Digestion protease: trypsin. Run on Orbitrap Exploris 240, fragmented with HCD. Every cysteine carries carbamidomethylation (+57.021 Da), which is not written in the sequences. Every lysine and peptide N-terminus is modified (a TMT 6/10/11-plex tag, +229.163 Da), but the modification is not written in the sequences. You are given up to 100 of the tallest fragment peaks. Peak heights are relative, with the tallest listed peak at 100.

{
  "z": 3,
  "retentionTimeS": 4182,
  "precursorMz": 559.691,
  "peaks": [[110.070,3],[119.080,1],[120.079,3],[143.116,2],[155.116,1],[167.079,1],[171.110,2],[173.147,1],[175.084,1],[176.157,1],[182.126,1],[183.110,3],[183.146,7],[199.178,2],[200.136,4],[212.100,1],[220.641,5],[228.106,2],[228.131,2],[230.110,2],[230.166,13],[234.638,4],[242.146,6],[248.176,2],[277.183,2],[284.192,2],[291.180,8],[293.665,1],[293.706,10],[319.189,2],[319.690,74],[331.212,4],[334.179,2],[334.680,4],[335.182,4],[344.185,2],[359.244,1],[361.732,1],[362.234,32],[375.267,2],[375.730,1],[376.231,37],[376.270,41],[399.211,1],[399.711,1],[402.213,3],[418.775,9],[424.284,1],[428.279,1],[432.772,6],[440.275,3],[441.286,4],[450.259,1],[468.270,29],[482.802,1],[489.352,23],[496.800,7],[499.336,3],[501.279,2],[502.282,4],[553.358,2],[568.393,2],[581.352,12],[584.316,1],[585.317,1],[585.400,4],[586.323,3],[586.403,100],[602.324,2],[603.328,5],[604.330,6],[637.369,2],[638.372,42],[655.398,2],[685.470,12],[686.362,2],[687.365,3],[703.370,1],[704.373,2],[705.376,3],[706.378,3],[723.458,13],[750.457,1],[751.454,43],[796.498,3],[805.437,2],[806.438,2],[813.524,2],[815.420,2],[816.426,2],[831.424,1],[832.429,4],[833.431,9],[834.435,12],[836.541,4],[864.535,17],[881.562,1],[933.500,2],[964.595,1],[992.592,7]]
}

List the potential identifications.
THLGLIQVPLK (high, 99%)

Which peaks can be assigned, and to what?
immonium H at 110.070 | int LG-CO at 143.116 | int LG at 171.110 | int QV-CO at 200.136 | int QV at 228.131 | intact tag at 230.166 | b2^2+ at 234.638 | int IQ at 242.146 | int LGL at 284.192 | b3^2+ at 291.180 | y3^2+ at 293.706 | b4^2+ at 319.690 | b1 at 331.212 | y1-NH3 at 359.244 | b5^2+ at 376.231 | y1 at 376.270 | b6^2+ at 432.772 | a2 at 440.275 | b2-H2O at 450.259 | b2 at 468.270 | y2 at 489.352 | b7^2+ at 496.800 | a3 at 553.358 | y3-H2O at 568.393 | b3 at 581.352 | y3 at 586.403 | b4 at 638.372 | y4 at 685.470 | a5 at 723.458 | b5 at 751.454 | y5-NH3 at 796.498 | y5 at 813.524 | a6 at 836.541 | b6 at 864.535 | a7 at 964.595 | b7 at 992.592

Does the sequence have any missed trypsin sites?
No missed sites.

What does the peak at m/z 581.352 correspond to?
The peak at m/z 581.352 comes from b3, that is, the first 3 residues (THL), charge 1+.

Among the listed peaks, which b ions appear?
b1, b2, b3, b4, b5, b6 and b7.